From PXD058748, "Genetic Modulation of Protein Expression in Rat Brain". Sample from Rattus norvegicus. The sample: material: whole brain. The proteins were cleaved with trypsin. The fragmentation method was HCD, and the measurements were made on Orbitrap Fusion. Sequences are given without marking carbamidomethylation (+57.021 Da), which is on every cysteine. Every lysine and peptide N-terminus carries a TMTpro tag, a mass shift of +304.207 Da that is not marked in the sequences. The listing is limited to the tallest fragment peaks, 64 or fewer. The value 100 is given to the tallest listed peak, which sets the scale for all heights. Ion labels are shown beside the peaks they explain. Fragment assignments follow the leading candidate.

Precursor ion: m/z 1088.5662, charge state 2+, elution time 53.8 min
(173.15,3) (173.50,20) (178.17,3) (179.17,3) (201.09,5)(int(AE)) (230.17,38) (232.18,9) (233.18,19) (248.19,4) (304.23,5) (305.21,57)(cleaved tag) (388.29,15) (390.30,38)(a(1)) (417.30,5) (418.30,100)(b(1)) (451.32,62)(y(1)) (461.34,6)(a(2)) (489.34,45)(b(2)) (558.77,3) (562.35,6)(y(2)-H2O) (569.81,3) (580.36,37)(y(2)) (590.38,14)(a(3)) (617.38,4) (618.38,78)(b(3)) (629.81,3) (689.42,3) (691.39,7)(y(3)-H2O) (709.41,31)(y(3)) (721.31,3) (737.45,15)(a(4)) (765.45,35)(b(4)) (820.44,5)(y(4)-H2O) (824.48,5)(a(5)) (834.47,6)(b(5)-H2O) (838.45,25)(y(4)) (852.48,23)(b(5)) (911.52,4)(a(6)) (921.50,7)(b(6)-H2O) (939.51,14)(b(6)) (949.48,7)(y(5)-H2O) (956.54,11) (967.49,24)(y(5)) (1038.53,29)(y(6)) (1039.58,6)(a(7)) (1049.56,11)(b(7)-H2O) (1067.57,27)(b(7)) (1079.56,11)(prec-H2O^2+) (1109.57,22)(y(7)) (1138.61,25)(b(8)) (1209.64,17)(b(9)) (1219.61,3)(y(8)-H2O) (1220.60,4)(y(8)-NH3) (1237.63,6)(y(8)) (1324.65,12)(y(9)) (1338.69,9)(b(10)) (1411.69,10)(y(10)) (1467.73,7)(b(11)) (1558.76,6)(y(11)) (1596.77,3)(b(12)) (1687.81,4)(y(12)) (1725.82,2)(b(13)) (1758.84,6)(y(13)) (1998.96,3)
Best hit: LAEFSSQAAEEEEK 99%
Calculated monoisotopic mass: 2175.1192 Da; Precursor error: -0.6 ppm; Explained intensity: 85%; Observed mass: 2175.118 Da; Order not shown by the fragments: none